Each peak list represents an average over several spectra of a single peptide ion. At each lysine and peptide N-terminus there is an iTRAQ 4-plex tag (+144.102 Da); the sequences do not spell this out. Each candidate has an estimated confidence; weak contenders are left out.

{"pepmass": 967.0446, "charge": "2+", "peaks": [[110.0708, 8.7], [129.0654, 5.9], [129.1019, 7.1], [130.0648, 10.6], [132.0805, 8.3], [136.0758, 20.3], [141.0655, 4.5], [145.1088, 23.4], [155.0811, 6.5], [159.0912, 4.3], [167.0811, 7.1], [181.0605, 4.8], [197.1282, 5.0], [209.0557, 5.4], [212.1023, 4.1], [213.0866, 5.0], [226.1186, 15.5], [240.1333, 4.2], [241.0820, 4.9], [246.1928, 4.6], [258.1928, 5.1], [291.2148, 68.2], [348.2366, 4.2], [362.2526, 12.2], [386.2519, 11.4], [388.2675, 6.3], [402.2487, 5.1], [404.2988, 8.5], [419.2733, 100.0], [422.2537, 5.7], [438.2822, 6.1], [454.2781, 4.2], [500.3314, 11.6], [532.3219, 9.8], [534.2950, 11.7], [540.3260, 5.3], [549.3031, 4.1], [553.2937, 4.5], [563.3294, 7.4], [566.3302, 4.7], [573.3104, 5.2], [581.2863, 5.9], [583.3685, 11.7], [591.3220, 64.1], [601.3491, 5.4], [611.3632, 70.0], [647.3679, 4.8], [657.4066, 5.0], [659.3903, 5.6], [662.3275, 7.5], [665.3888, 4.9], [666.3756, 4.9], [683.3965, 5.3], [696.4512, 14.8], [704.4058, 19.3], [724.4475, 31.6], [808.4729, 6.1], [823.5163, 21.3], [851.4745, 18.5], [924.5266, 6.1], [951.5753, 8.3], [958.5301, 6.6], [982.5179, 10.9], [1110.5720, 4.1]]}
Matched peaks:
129.0654  int(AG)
145.1088  cleaved tag
155.0811  int(GP)
226.1186  int(PQ)
258.1928  b1
291.2148  y1
362.2526  y2
386.2519  b3
402.2487  y3-NH3
419.2733  y3
534.2950  y4
566.3302  int(PQLVQ)
573.3104  y5-H2O
583.3685  a5
591.3220  y5
611.3632  b5
696.4512  a6
704.4058  y6
724.4475  b6
823.5163  b7
851.4745  y7
951.5753  b8
958.5301  parent-NH3++
982.5179  y8
1110.5720  y9
Assignment: LAGPQLVQMFIGDGAK
Match confidence: 99%
Modified residues: only the fixed ones; Elemental formula: C82[13C]6H145N21[15N]2O23S; Explained intensity: 69%; Cleavages seen: 13 of 15; Stretches of unproven order: A2-G3, P4-Q5

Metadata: The sample is from Plasmodium falciparum. Ions fragmented via HCD.